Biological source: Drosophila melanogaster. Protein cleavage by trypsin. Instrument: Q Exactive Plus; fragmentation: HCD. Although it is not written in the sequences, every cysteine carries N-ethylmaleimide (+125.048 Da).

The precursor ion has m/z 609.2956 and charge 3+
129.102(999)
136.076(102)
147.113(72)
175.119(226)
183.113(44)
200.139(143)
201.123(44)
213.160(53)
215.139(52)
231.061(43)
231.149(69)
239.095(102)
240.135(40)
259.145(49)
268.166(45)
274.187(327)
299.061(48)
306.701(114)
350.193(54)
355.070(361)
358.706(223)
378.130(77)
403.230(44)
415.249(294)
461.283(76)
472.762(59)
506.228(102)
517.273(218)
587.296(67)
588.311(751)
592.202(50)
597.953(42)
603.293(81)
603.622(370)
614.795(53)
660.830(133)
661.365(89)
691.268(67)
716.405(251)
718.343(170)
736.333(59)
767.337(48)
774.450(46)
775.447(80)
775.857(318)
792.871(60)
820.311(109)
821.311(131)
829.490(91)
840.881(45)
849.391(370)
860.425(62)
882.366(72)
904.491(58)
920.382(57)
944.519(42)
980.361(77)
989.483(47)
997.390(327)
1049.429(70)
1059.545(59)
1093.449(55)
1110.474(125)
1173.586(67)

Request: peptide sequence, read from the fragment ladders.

Precursor: m/z 609.2956; charge: 3+; neutral mass: 1824.865 Da.

y ladder, starting at 19.018 for water plus a proton, read from the C-terminus:
y1 175.119: +156.101 = R
y2 274.187: +99.068 = V
y3 403.230: +129.043 = E
y4 517.273: +114.043 = N
y5 588.311: +71.038 = A
y6 716.405: +128.094 = K
y7 829.490: +113.085 = L/I
y8 944.519: +115.029 = D
y9 1059.545: +115.026 = D
y10 1173.586: +114.041 = N
From the last y ion to the intact peptide (MH+): 652.29 = an unresolved gap

b series | from N-terminus | start H+ (1.007):
b 506.228: +505.221 = an unresolved gap
b 767.337: +261.109 = a gap, perhaps F + N
b 882.366: +115.029 = D
b 997.390: +115.024 = D
b 1110.474: +113.084 = L/I

b 506.228 plus y 1173.586 differs from the neutral mass plus two protons by 147.07 = F

Reading, N- to C-terminus: [gap 505.221]FNDDLKANEVR (unresolved stretches are given as masses). L is written for L/I.

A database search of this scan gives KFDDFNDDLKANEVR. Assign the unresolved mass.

KFDD weighs 505.217, for the gap of 505.221.
Its calculated mass is 1824.864 Da, and the precursor gives 1824.865.

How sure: 99%
Ion assignments: 175.119 = y1, 200.139 = int(KA), 231.061 = int(DD), 274.187 = y2, 350.193 = y6-NH3^2+, 358.706 = y6^2+, 378.130 = int(FDD), 403.230 = y3, 415.249 = y7^2+, 472.762 = y8^2+, 506.228 = b4, 517.273 = y4, 587.296 = y10^2+, 588.311 = y5, 603.293 = prec-H2O^3+, 603.622 = prec-NH3^3+, 660.830 = y11^2+, 716.405 = y6, 718.343 = y12^2+, 767.337 = b6, 775.857 = y13^2+, 829.490 = y7, 840.881 = y14-NH3^2+, 849.391 = y14^2+, 882.366 = b7, 944.519 = y8, 980.361 = b8-NH3, 997.390 = b8, 1059.545 = y9, 1093.449 = b9-NH3, 1110.474 = b9, 1173.586 = y10